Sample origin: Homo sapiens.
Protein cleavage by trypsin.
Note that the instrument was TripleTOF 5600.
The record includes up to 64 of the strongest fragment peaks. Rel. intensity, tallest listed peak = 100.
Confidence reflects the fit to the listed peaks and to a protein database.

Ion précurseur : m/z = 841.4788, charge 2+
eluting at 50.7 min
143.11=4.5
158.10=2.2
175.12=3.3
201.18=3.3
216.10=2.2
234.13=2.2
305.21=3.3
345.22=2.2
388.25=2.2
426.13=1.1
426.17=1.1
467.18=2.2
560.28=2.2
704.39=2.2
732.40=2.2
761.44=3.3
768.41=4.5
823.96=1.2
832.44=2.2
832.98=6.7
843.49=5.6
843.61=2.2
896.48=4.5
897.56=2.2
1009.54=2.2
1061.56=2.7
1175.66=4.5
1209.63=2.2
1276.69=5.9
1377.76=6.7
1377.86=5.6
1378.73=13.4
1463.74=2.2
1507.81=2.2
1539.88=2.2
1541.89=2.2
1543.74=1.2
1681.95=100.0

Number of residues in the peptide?
Residue count: 13.

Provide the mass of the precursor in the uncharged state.
Result 1680.943 Da; calc: (m/z − 1.00728) × 2.

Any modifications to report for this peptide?
Yes, the peptide bears an iTRAQ 8-plex tag on the N-terminus.

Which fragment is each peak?
y1: 175.12
y3: 345.22
y8: 843.49
y11: 1175.66
y12: 1276.69
b4: 768.41
b6: 896.48
b7: 1009.54
b12: 1507.81
y1-NH3: 158.10
prec-NH3++: 832.98
prec: 1681.95
cleaved tag: 305.21

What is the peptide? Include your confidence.
(+304.21)-TTNFAGILSQGLR, confident

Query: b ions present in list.
b4, b6, b7 and b12.

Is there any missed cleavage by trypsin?
Zero.

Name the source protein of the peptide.
Poly [ADP-ribose] polymerase 1 (PARP1, P09874), residues 866 to 878.